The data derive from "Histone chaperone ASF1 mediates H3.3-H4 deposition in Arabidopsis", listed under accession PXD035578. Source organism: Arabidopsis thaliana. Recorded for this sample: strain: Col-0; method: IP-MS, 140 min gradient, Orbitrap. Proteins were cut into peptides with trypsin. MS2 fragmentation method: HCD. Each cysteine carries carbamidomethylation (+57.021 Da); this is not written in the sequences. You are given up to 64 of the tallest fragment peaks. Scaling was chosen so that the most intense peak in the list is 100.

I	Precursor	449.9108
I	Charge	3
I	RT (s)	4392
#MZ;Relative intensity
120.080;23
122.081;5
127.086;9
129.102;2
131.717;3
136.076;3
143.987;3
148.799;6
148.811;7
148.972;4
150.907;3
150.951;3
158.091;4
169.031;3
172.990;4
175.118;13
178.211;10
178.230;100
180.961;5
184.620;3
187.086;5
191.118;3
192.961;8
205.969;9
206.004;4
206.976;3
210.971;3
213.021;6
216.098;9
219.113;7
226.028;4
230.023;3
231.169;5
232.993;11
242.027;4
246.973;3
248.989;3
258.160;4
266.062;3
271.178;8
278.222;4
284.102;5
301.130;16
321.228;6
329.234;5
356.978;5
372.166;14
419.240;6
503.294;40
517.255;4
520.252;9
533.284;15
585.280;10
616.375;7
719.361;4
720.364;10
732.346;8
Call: YHAVNFLSQIR
Posterior probability: 0.99
Close rivals: none found
Elemental formula: C62H94N18O16 | Bond coverage: 6 of 10 | Neutral mass: 1346.711 Da | Residues the ladder does not order: Y1-H2, V4-N5, S8-I10
What each peak is:
imm(F)	120.080
imm(Y)	136.076
y1-17	158.091
y1	175.118
y2-17	271.178
b2	301.130
b3	372.166
y4	503.294
b5	585.280
y5	616.375
b6	732.346